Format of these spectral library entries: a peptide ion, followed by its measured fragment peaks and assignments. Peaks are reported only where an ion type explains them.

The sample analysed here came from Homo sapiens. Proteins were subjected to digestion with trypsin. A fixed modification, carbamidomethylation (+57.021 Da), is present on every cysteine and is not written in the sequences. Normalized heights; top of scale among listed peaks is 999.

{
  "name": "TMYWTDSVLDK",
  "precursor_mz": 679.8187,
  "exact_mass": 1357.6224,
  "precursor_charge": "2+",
  "peaks": [[205.100,999,"a2"],[777.399,864,"y7"],[1126.541,813,"y9"],[963.478,794,"y8"],[233.095,517,"b2"],[375.225,220,"y3"],[159.091,214,"immonium W"],[147.113,187,"y1"],[561.328,177,"y5"],[676.351,175,"y6"],[322.153,173,"YW-CO internal"],[262.140,169,"y2"],[350.149,126,"YW internal"],[201.124,123,"LD-CO internal"],[396.158,109,"b3"],[759.390,84,"y7-H2O"],[403.182,59,"TDSV internal"],[474.297,57,"y4"],[229.117,56,"LD internal"],[304.115,39,"TDS internal"],[217.082,38,"TD internal"],[244.131,36,"y2-H2O"],[1108.530,36,"y9-H2O"]]
}
Probability: 0.99

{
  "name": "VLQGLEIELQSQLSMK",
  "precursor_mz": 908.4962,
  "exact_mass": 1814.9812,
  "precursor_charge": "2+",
  "peaks": [[1063.540,999,"y9"],[1305.669,955,"y11"],[147.113,698,"y1"],[185.165,603,"a2"],[693.367,589,"y6"],[1475.755,557,"y13"],[934.500,513,"y8"],[1176.634,483,"y10"],[821.422,430,"y7"],[1585.833,346,"y14-H2O"],[213.160,337,"b2"],[299.172,324,"LQG internal"],[341.219,287,"b3"],[1045.538,251,"y9-H2O"],[365.187,239,"y3"],[300.158,189,"GLE internal"],[478.269,181,"y4"]]
}
Probability: 0.99

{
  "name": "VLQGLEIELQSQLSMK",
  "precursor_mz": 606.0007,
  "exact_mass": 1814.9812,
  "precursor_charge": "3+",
  "peaks": [[693.359,999,"y6"],[821.411,744,"y7"],[804.392,446,"y7-NH3"],[185.165,416,"a2"],[147.113,410,"y1"],[365.185,379,"y3"],[640.369,379,"b6"],[478.270,262,"y4"],[934.504,204,"y8"],[882.496,201,"b8"],[753.455,184,"b7"],[278.153,175,"y2"],[213.160,164,"b2"],[589.306,146,"y5-NH3"],[299.172,125,"LQG internal"],[300.154,123,"GLE internal"],[1063.549,110,"y9"],[623.347,98,"b6-NH3"],[1046.529,94,"y9-NH3"],[329.181,83,"LQS internal"]]
}
Probability: 0.99